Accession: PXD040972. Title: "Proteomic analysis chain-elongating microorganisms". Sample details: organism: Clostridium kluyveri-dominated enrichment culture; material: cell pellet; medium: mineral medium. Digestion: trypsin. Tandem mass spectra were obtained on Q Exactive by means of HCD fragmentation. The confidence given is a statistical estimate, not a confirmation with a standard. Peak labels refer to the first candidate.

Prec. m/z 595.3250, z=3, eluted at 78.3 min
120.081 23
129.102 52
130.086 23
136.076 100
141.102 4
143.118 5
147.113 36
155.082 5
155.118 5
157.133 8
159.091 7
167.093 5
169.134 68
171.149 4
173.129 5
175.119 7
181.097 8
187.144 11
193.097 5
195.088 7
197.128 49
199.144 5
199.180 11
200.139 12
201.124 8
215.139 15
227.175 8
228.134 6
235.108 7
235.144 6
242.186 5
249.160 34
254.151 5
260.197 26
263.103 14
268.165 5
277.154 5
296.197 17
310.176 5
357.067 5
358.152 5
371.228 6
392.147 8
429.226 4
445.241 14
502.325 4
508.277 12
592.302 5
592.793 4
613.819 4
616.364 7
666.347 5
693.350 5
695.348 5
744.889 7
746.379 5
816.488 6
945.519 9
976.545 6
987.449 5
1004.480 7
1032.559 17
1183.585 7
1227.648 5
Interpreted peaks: y1-H2O (129.102); y1-NH3 (130.086); Y immonium (136.076); y1 (147.113); internal-GH-CO (167.093); a2 (169.134); internal-VV-CO (171.149); internal-SI-CO (173.129); internal-GH (195.088); b2 (197.128); internal-VV (199.144); internal-IN-CO (200.139); internal-SI (201.124); internal-IN (228.134); y2-H2O (242.186); y2 (260.197); b3 (296.197); internal-YGH (358.152); y3-H2O (371.228); y4 (502.325); y11 2+ (613.819); y5 (616.364); y12 2+ (695.348); y13 2+ (744.889); y7 (816.488); y8 (945.519); y9 (1032.559)
Likeliest peptide: VPVVYGHSESINIELK
Probability correct: 0.99
Also possible: none
Modified residues: none
Calculated mass: 1782.9516 Da
Cleavages seen: 11 of 15
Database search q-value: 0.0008